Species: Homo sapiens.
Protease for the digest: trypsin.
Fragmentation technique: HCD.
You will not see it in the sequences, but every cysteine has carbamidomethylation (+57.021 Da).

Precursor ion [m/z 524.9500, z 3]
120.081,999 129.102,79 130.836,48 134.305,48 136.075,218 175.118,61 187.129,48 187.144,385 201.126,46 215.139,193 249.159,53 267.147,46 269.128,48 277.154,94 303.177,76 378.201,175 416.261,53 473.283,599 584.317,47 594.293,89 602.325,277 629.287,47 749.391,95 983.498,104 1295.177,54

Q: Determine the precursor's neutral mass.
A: The value is 1571.828 Da, the product of (m/z − 1.00728) and 3.

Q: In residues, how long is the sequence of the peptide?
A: Its length is 13 residues.

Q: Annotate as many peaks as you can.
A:
175.118 → y(1) +R
303.177 → y(2) +Q
416.261 → y(3) +L
473.283 → y(4) +G
602.325 → y(5) +E
749.391 → y(6) +F
983.498 → y(8) +SF
215.139 → b(2) +TI
378.201 → b(3) +Y
584.317 → y(5)-H2O
187.144 → a(2)
249.159 → internal-IY-CO
277.154 → internal-IY
120.081 → imm. F
136.075 → imm. Y

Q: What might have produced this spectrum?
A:
- TIYLVSFFEGLQR - 0.99